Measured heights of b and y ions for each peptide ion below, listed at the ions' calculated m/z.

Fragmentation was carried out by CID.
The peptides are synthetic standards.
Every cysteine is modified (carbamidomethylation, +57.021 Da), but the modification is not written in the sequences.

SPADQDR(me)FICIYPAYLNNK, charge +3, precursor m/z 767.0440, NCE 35
256.129 1 b3
371.156 2 b4
375.199 2 y3
392.683 1 b7++
410.222 18 y7++
466.217 4 b8++
488.283 4 y4
491.753 12 y8++
499.215 1 b5
522.759 12 b9++
548.295 1 y9++
602.774 16 b10++
614.242 3 b6
628.311 8 y10++
651.346 10 y5
659.316 52 b11++
684.853 7 y11++
722.383 7 y6
740.848 100 b12++
758.387 16 y12++
784.358 2 b7
789.375 3 b13++
819.436 100 y7
824.893 2 b14++
843.445 2 y13++
900.959 4 y14++
906.425 4 b15++
931.427 4 b8
962.967 5 b16++
964.988 8 y15++
982.499 24 y8
1019.988 2 b17++
1022.501 5 y16++
1044.511 10 b9
1058.020 3 y17++
1077.010 4 b18++
1095.583 9 y9
1204.542 2 b10
1255.614 8 y10
1317.626 4 b11
1480.689 5 b12

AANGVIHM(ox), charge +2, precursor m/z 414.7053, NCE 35
143.081 28 b2
166.053 13 y1
257.124 20 b3
258.136 3 y4++
286.647 3 y5++
303.112 53 y2
314.146 20 b4
332.182 9 b7++
343.668 96 y6++
379.187 14 y7++
515.265 31 y4
526.298 16 b6
572.286 59 y5
663.357 17 b7
686.329 100 y6
757.366 2 y7

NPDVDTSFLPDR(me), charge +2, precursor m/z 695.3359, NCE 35
212.103 5 b2
304.162 2 y2
327.130 6 b3
401.214 96 y3
425.227 1 y7++
426.198 27 b4
482.740 2 y8++
514.298 47 y4
532.275 1 y9++
541.225 17 b5
589.788 3 y10++
638.314 59 y11++
642.273 17 b6
661.367 41 y5
729.305 9 b7
748.399 35 y6
849.446 37 y7
876.373 14 b8
964.473 100 y8
989.457 45 b9
1063.542 37 y9
1086.510 1 b10
1178.569 12 y10
1201.537 5 b11

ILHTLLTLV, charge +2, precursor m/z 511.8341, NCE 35
227.175 1 b2
231.170 19 y2
233.145 5 b4++
332.218 11 y3
364.234 3 b3
396.753 13 b7++
398.750 9 y7++
445.302 9 y4
453.295 100 b8++
455.292 3 y8++
465.282 6 b4
558.386 2 y5
578.366 7 b5
659.434 2 y6
691.450 25 b6
792.498 48 b7
905.582 16 b8

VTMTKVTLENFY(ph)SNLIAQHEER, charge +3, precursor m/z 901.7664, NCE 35
285.635 2 y4++
304.162 13 y2
330.691 2 b6++
385.183 7 y6++
433.212 18 b4
441.725 10 y7++
498.267 7 y8++
555.289 2 y9++
559.300 2 b10++
561.307 9 b5
570.263 34 y4
598.805 10 y10++
632.834 4 b11++
660.375 23 b6
698.322 26 y5
720.319 11 y11++
754.349 3 b12++
761.423 9 b7
769.359 100 y6
793.854 11 y12++
797.865 2 b13++
850.875 29 y13++
854.886 6 b14++
874.507 19 b8
882.443 49 y7
911.428 9 b15++
915.396 7 y14++
967.970 5 b16++
971.938 22 y15++
995.527 13 y8
1003.549 12 b9
1022.462 52 y16++
1067.518 3 b18++
1071.996 20 y17++
1109.570 6 y9
1117.592 7 b10
1136.044 7 y18++
1196.602 11 y10
1200.569 5 b20++
1252.088 3 y20++
1264.661 5 b11
1302.612 2 y21++
1439.631 4 y11
1507.690 1 b12
1586.700 1 y12
1821.849 1 b15

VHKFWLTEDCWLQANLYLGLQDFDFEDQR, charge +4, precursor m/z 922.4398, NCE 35
303.178 10 y2
347.855 1 b8+++
405.175 2 y6++
418.204 13 y3
439.541 1 b10+++
456.758 2 b7++
478.709 3 y7++
521.279 2 b8++
536.223 3 y8++
539.262 2 b12+++
547.247 20 y4
578.793 2 b9++
581.949 2 b13+++
600.252 8 y9++
605.628 2 b14+++
643.642 3 b15+++
656.794 5 y10++
658.808 6 b10++
681.337 16 b16+++
685.305 8 y11++
694.315 37 y5
698.377 3 b5
735.691 5 b17+++
741.847 8 y12++
751.848 12 b11++
773.386 10 b18+++
792.393 38 b19+++
808.390 10 b12++
809.342 71 y6
811.461 13 b6
823.378 10 y13++
830.088 27 b20+++
872.419 36 b13++
907.938 5 b14++
911.116 42 b22+++
956.411 45 y7
960.139 20 b23+++
964.959 8 b15++
972.460 5 y16++
998.481 55 b24+++
1021.501 32 b16++
1036.490 4 y17++
1041.552 12 b8
1047.504 19 b25+++
1071.438 61 y8
1090.518 62 b26+++
1093.032 9 y18++
1103.033 58 b17++
1128.860 20 b27+++
1150.875 3 y27+++
1156.579 6 b9
1159.575 72 b18++
1171.547 24 b28+++
1186.071 4 y19++
1188.086 100 b19++
1196.561 8 y28+++
1199.496 25 y9
1244.628 61 b20++
1266.087 2 y20++
1308.657 18 b21++
1312.580 5 y10
1316.609 1 b10
1366.171 18 b22++
1369.602 8 y11
1439.705 5 b23++
1482.686 2 y12
1497.218 1 b24++
1502.688 2 b11

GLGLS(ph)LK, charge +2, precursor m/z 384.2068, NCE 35
147.113 19 y1
171.113 18 b2
228.134 17 b3
260.197 3 y2
270.643 11 y4++
299.154 6 y5++
341.218 12 b4
355.696 100 y6++
427.195 21 y3
508.217 17 b5
540.279 13 y4
597.301 35 y5
621.301 30 b6
710.385 7 y6

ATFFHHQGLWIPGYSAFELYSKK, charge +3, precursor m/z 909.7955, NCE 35
362.240 2 y3
457.753 1 y7++
463.717 3 b8++
520.259 13 b9++
525.303 2 y4
536.787 1 y9++
604.288 11 b5
613.299 57 b10++
618.319 3 y10++
638.387 5 y5
646.830 4 y11++
669.841 75 b11++
695.356 100 y12++
718.367 7 b12++
741.347 5 b6
746.878 5 b13++
751.898 5 y13++
767.430 5 y6
828.410 9 b14++
844.938 7 y14++
869.405 8 b7
871.926 11 b15++
901.480 17 y15++
914.498 2 y7
926.427 3 b8
929.991 2 y16++
980.978 3 b17++
985.535 11 y8
994.020 6 y17++
1039.511 10 b9
1045.500 3 b18++
1062.549 9 y18++
1072.567 13 y9
1102.042 2 b19++
1131.079 8 y19++
1183.573 4 b20++
1204.613 2 y20++
1225.590 7 b10
1235.631 5 y10
1278.147 2 y21++
1291.137 1 b22++
1292.652 8 y11
1338.674 37 b11
1389.705 74 y12
1502.789 3 y13
1688.868 1 y14

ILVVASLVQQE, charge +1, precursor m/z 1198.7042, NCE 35
404.178 1 y3
425.312 1 b4
496.349 5 b5
503.246 2 y4
583.381 14 b6
616.330 4 y5
696.465 50 b7
703.362 12 y6
774.399 9 y7
795.534 100 b8
873.468 11 y8
923.592 52 b9
972.536 6 y9
1051.651 96 b10

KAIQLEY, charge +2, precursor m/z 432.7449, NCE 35
182.081 59 y1
200.139 12 b2
311.124 23 y2
313.223 3 b3
342.208 9 b6++
424.208 62 y3
441.282 30 b4
552.266 2 y4
554.366 57 b5
665.350 28 y5
683.409 100 b6